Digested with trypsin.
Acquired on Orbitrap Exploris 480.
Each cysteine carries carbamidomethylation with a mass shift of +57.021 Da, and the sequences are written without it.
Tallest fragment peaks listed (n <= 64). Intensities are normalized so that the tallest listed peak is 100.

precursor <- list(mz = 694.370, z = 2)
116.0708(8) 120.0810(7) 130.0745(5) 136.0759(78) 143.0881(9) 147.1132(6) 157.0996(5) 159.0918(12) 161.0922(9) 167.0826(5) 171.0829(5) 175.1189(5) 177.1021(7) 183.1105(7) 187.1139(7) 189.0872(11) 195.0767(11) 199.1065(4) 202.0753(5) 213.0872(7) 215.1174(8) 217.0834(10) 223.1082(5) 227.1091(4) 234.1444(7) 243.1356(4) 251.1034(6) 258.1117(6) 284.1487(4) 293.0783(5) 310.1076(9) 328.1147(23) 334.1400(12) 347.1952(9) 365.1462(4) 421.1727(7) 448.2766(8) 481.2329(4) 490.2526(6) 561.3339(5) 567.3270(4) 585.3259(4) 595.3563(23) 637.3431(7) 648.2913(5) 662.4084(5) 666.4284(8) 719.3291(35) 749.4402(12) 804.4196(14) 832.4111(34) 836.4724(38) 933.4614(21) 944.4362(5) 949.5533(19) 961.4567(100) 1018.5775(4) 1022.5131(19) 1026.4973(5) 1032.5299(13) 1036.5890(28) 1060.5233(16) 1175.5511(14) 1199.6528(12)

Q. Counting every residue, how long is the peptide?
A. Its length is 13 residues.

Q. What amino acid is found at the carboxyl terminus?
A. Lysine (K).

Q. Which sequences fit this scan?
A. STYSLSSTLTLSK
Confidence: firm, 99%

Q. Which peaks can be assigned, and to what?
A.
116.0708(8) [n/a] 120.0810(7) [n/a] 130.0745(5) [n/a] 136.0759(78) [Imm-Y] 143.0881(9) [n/a] 147.1132(6) [y1] 157.0996(5) [n/a] 159.0918(12) [n/a] 161.0922(9) [a2] 167.0826(5) [n/a] 171.0829(5) [n/a] 175.1189(5) [n/a] 177.1021(7) [n/a] 183.1105(7) [n/a] 187.1139(7) [n/a] 189.0872(11) [b2] 195.0767(11) [n/a] 199.1065(4) [n/a] 202.0753(5) [n/a] 213.0872(7) [n/a] 215.1174(8) [n/a] 217.0834(10) [n/a] 223.1082(5) [n/a] 227.1091(4) [n/a] 234.1444(7) [y2] 243.1356(4) [n/a] 251.1034(6) [n/a] 258.1117(6) [n/a] 284.1487(4) [n/a] 293.0783(5) [n/a] 310.1076(9) [n/a] 328.1147(23) [n/a] 334.1400(12) [b3-18] 347.1952(9) [n/a] 365.1462(4) [n/a] 421.1727(7) [b4-18] 448.2766(8) [y4] 481.2329(4) [n/a] 490.2526(6) [n/a] 561.3339(5) [n/a] 567.3270(4) [n/a] 585.3259(4) [n/a] 595.3563(23) [n/a] 637.3431(7) [n/a] 648.2913(5) [n/a] 662.4084(5) [y6] 666.4284(8) [n/a] 719.3291(35) [n/a] 749.4402(12) [y7] 804.4196(14) [n/a] 832.4111(34) [n/a] 836.4724(38) [y8] 933.4614(21) [n/a] 944.4362(5) [n/a] 949.5533(19) [y9] 961.4567(100) [n/a] 1018.5775(4) [y10-18] 1022.5131(19) [n/a] 1026.4973(5) [n/a] 1032.5299(13) [n/a] 1036.5890(28) [y10] 1060.5233(16) [n/a] 1175.5511(14) [n/a] 1199.6528(12) [y11]

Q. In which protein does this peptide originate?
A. Immunoglobulin kappa constant (IGKC, P01834), residues 64 to 76; number of other genes with the same peptide: 1.